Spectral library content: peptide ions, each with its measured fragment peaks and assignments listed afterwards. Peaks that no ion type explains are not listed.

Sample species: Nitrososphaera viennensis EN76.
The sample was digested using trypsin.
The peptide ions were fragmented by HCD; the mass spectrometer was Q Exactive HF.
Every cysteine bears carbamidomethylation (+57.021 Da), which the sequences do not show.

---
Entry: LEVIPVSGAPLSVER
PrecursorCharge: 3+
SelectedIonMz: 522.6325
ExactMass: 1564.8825
mz: [169.13, 175.12, 183.15, 197.13, 211.14, 215.14, 229.12, 243.13, 266.15, 284.16, 341.18, 341.69, 342.20, 350.70, 403.23, 412.22, 427.29, 439.25, 455.28, 490.26, 552.34, 556.31, 603.35, 682.38, 683.37, 700.40, 771.43, 795.46, 828.45, 915.49, 1014.56]
ab: [225, 202, 243, 171, 112, 196, 70, 291, 83, 55, 64, 52, 427, 647, 52, 107, 68, 109, 182, 484, 154, 79, 254, 61, 59, 999, 54, 90, 111, 415, 84]
annotation: ["int PV-CO", "y1", "int IP-CO", "int PV", "int IP", "a2", "int EV", "b2", "int PVS-H2O", "int PVS", "int PVSG", "y6-H2O^2", "b3", "y6^2", "y3", "int PVSGA", "a4", "int EVIP", "b4", "y4", "b5", "y11^2", "y5", "y6-H2O", "y6-NH3", "y6", "y7", "b8", "y8", "y9", "y10"]
Confidence: 0.99